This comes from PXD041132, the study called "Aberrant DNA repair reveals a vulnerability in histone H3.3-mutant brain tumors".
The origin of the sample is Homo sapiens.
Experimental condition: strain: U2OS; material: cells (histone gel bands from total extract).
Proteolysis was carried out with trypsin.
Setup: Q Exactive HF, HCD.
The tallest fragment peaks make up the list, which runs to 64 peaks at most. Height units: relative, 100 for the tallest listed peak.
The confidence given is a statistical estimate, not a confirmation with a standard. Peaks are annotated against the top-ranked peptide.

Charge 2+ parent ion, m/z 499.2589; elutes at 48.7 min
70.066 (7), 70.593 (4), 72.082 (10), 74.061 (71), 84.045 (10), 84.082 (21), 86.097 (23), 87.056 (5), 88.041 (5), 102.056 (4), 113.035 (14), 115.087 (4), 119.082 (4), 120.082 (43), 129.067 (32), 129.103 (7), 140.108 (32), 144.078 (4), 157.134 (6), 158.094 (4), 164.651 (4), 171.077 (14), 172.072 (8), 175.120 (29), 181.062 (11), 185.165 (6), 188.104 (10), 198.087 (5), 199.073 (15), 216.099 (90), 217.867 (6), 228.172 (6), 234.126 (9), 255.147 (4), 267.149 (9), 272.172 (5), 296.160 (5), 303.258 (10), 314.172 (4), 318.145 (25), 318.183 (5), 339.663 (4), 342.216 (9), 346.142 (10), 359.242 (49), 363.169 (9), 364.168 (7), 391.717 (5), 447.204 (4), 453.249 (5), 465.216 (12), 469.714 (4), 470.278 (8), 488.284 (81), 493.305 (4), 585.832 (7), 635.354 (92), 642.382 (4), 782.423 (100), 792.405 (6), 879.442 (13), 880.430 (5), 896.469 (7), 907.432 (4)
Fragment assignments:
175.120 y1 +R
359.242 y2 +K[Propionyl]
488.284 y3 +E
635.354 y4 +F
318.183 y4 2+
782.423 y5 +F
391.717 y5 2+
896.469 y6 +N
216.099 b2 +TN
363.169 b3 +F
158.094 y1-NH3
342.216 y2-NH3
470.278 y3-H2O
879.442 y6-NH3
198.087 b2-H2O
199.073 b2-NH3
346.142 b3-NH3
74.061 a1
188.104 a2
296.160 internal EK[Propionyl]-H2O
314.172 internal EK[Propionyl]
84.045 imm. E-H2O
87.056 imm. N
102.056 imm. E
120.082 imm. F
Interpretation: TNFFEK[Propionyl]R
Estimated confidence: 0.90
Modified residues: propionylation on K6
Precursor mass error: +0.4 ppm
Matched intensity: 66%
Backbone bonds with an ion: 6 of 6
Neutral mass: 996.503 Da